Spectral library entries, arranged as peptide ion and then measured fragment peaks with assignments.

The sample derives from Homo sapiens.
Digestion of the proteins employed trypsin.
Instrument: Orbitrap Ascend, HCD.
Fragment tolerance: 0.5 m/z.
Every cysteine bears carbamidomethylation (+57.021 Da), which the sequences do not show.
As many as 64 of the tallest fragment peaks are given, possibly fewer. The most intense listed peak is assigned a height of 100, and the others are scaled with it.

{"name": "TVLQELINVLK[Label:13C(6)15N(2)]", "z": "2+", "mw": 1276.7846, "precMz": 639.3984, "Mz": [129.09,131.04,137.12,155.09,173.10,175.10,185.08,199.12,201.07,214.02,225.11,228.13,229.08,242.11,258.04,268.15,314.20,327.17,341.10,354.21,356.11,367.21,371.13,418.15,439.24,440.34,442.08,454.77,464.48,470.29,473.68,474.32,481.35,482.51,484.26,512.37,534.35,569.38,571.39,581.26,588.47,594.45,595.28,621.35,630.43,649.37,650.40,680.43,682.35,697.49,707.58,765.55,780.36,793.40,810.48,818.51,836.58,837.59,838.66,923.64,946.70,947.60,964.62,1077.67], "i": [6,7,8,9,100,5,8,7,44,6,5,8,8,19,6,15,12,8,9,7,7,9,15,5,5,5,5,5,6,5,13,5,27,7,9,5,15,8,6,6,5,25,7,6,5,12,5,11,6,6,25,8,9,5,8,6,67,7,5,5,5,21,41,69], "ann": ["","","y(1)-H2O","y(1)","a(2)","","","","b(2)","","","","","","","y(2)","b(3)","","","y(6)(2+)","","y(3)","","","","","","","","","","","y(4)","y(4) 13C","","","","","b(5)","","","y(5)","y(5) 13C","","precursor-H2O(2+)","","","","","","y(6)","","b(7)-NH3","","","y(7)-H2O","y(7)","y(7) 13C","","","","y(8)-NH3","y(8)","y(9)"]}
Estimated confidence: 99%

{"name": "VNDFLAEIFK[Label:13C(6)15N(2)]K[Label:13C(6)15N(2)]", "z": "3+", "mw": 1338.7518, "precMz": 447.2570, "Mz": [136.12,137.16,149.03,150.99,155.12,159.06,167.03,169.02,185.09,186.11,187.06,199.09,201.12,213.08,214.11,215.13,223.03,225.04,227.08,229.98,233.13,235.15,243.15,261.16,263.03,284.22,291.19,300.12,314.14,326.95,332.00,341.08,342.06,342.94,343.88,344.93,357.01,358.31,359.01,360.08,360.97,362.00,376.21,377.16,429.07,431.08,432.85,438.28,454.29,455.22,461.30,473.17,506.41,527.25,551.34,567.39,568.37,574.24,680.46,681.48,751.54,794.59,864.55,1011.68], "i": [4,20,34,8,8,5,7,5,20,10,9,4,4,7,6,5,13,16,15,9,6,17,4,5,9,13,8,6,10,7,6,38,20,53,4,8,7,6,35,37,100,5,4,11,17,21,4,15,6,5,5,5,6,5,10,7,6,4,23,31,33,11,20,5], "ann": ["","","","","y(1)","","","","","","","","","","","","","","","","","","","","","","y(2)","","","","","y(5)(2+)","","","","","","","","","","","","","","","y(7)(2+)","y(3)","","","","","y(8)(2+)","","y(4)","","","","y(5)","","y(6)","","y(7)","y(8)"]}
Estimated confidence: 99%

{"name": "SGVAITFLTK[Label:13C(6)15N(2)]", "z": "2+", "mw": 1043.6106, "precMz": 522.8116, "Mz": [116.99,120.09,121.13,129.03,136.08,137.06,143.03,145.08,155.10,157.07,171.14,175.08,176.08,177.21,187.07,188.01,197.13,199.09,215.09,233.07,238.15,243.05,244.06,249.14,256.18,276.96,286.08,288.26,312.10,315.06,344.21,362.13,369.24,370.51,400.14,401.03,402.26,415.24,423.67,433.33,435.23,441.50,445.27,452.70,475.33,510.92,513.54,516.37,537.29,546.33,566.32,573.44,591.26,617.41,623.42,624.46,633.48,730.57,735.37,752.46,753.39,801.58,818.43,900.53], "i": [5,34,7,13,10,8,11,6,7,7,7,10,6,9,5,6,6,10,7,6,7,5,32,10,12,7,6,6,6,10,10,8,15,5,5,9,8,8,7,13,7,5,10,7,10,6,8,18,6,6,6,5,8,35,24,33,8,46,7,10,30,100,7,11], "ann": ["a(2)","immonium F","","","","","","b(2)","y(1)","","","","","","","","","","","","y(2)-H2O","","b(3)","","y(2)","","","","","b(4)","","","y(3)","","","","","","","","","","","","","","","y(4)","","","","","","y(5)","","","","y(6)","","","","y(7)","","y(8)"]}
Estimated confidence: 99%

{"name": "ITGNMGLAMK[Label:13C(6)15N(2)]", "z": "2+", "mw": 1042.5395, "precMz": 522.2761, "Mz": [120.08,129.13,136.04,137.14,142.07,143.11,155.07,157.12,167.04,173.12,185.06,187.13,194.99,201.08,212.08,212.99,215.08,224.08,229.10,249.15,266.09,274.14,281.15,282.09,283.18,284.04,286.08,292.17,298.23,299.08,300.01,301.08,302.04,310.18,327.12,343.04,357.17,400.21,405.20,413.24,418.07,456.33,457.30,499.32,513.39,514.31,527.32,565.31,626.46,629.34,658.37,680.38,681.39,682.33,714.51,725.49,772.43,815.45,829.46,843.50,850.45,851.52,859.54,930.52], "i": [13,10,19,24,17,15,18,10,10,37,12,36,33,18,14,26,18,10,10,12,11,12,13,10,20,19,11,18,17,12,14,15,12,10,10,10,19,14,11,10,19,14,10,11,28,10,35,15,23,10,21,31,14,10,18,16,13,21,95,34,19,18,11,100], "ann": ["","","","y(1)-H2O","","","y(1)","","","","","a(2)","","","","","b(2)","","","","","","","","","","y(2)","","","","","","","","","","y(3)","","","","","","","b(5)-H2O","precursor-H2O(2+)","","y(5)","","","","y(6)","","","","","","y(7)","","y(8)","","","","","y(9)"]}
Estimated confidence: 99%

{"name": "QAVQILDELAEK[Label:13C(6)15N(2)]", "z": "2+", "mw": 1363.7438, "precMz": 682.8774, "Mz": [129.13,135.98,137.11,143.06,155.17,172.11,182.10,185.14,186.12,200.09,201.12,227.10,228.09,247.06,264.11,266.14,282.09,284.15,292.03,299.10,355.10,385.23,405.16,409.11,410.26,451.36,452.28,468.27,471.37,473.36,480.30,493.21,495.37,514.18,523.18,528.29,597.33,673.84,674.58,675.47,712.42,750.52,806.42,816.44,819.25,825.53,869.77,879.23,886.43,887.51,894.77,902.54,903.61,938.55,939.41,959.51,960.52,1041.60,1049.65,1066.58,1073.62,1151.48,1165.77,1236.70], "i": [17,21,19,16,20,15,16,18,34,29,16,15,17,16,20,15,17,23,24,34,23,14,16,18,28,14,21,24,17,15,14,20,19,15,15,23,21,100,17,14,42,15,16,15,16,80,14,29,31,26,17,22,32,54,33,36,42,15,27,40,17,21,27,19], "ann": ["","","","","y(1)","a(2)","b(2)-H2O","","","b(2)","","","","","","y(2)-H2O","b(3)-NH3","y(2)","","b(3)","y(3)","","","","b(4)-NH3","","","y(4)","","","","","","","b(5)-NH3","","y(5)","precursor-H2O(2+)","","","y(6)","","","","","y(7)","","","","","","","","y(8)","y(8) 13C","","","","","y(9)","","","y(10)","y(11)"]}
Estimated confidence: 99%